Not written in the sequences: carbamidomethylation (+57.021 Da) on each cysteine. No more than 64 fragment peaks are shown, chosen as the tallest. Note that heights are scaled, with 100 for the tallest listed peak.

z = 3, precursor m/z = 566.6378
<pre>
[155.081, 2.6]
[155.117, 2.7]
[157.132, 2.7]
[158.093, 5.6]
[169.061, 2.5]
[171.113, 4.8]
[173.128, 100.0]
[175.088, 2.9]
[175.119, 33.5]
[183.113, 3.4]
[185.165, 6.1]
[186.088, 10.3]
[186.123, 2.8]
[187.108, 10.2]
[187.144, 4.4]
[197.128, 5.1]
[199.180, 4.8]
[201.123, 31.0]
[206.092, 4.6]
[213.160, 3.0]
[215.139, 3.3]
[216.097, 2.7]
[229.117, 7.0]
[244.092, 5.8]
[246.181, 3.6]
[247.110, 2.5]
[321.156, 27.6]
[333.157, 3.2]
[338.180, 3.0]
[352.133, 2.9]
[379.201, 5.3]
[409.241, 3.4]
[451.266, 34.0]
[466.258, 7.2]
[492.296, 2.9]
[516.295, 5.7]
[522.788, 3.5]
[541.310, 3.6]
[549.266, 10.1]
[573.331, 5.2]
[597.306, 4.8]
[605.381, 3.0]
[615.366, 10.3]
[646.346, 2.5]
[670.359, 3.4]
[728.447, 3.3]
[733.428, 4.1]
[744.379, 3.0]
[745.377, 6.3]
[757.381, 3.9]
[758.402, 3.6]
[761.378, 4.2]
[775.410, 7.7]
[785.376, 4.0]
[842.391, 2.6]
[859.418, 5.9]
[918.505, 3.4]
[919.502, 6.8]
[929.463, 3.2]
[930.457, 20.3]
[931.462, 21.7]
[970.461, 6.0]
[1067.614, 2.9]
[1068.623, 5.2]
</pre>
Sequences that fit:
* DRAVVEDGQIVIRPM	90%
PTMs: none
Chemical formula: C72H124N22O23S
Monoisotopic mass: 1696.8930 Da
Share of listed intensity explained: 9%
Cleavages seen: 8 of 14
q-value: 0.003
Taxon: Cupriavidus metallidurans
Neutral mass: 1696.892 Da
Specificity: one end was not made by the enzyme
Order taken from the database: D1-V5, I12-R13, P14-M15
Fragment assignments: 247.110 (y2), 516.295 (y4), 615.366 (y5), 728.447 (y6), 541.310 (b5), 670.359 (b6), 785.376 (b7), 842.391 (b8), 970.461 (b9), 757.381 (a7)

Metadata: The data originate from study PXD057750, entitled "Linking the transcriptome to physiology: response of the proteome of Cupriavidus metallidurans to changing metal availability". Sample: Cupriavidus metallidurans CH34. Digestion: trypsin. The instrument was Orbitrap Exploris 480, and the fragmentation method was HCD.